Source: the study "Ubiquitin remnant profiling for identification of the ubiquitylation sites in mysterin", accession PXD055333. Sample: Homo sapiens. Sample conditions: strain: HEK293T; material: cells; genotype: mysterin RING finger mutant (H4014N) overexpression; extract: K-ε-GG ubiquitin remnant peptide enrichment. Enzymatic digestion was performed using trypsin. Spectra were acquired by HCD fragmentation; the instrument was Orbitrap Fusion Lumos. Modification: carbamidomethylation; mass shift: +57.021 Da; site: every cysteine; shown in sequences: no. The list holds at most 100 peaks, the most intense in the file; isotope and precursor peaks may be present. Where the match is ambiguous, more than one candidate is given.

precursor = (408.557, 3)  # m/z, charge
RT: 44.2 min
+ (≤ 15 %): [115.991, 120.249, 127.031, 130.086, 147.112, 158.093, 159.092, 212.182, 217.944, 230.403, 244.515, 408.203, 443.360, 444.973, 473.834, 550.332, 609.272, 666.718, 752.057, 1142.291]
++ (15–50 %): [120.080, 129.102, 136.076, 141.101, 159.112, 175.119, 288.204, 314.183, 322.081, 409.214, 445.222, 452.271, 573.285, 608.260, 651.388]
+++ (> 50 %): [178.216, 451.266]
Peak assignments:
  175.119 y1 +R
  288.204 y2 +L
  451.266 y3 +Y
  550.332 y4 +V
  651.388 y5 +T
  314.183 b2 +K[+114.0429]A
  445.222 b3 +M
  573.285 b4 +Q
  158.093 y1-NH3
  136.076 imm Y
  452.271 y3 13C
Rank 1: K[+114.0429]AMQTVYLR (almost certain)
Mods: a diglycine remnant of ubiquitin on K1
Calculated monoisotopic mass: 1222.6492 Da
Matched intensity: 38%
Backbone bonds with an ion: 7 of 8
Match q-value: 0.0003
Measured neutral mass: 1222.649 Da
Residues the ladder does not order: K1-A2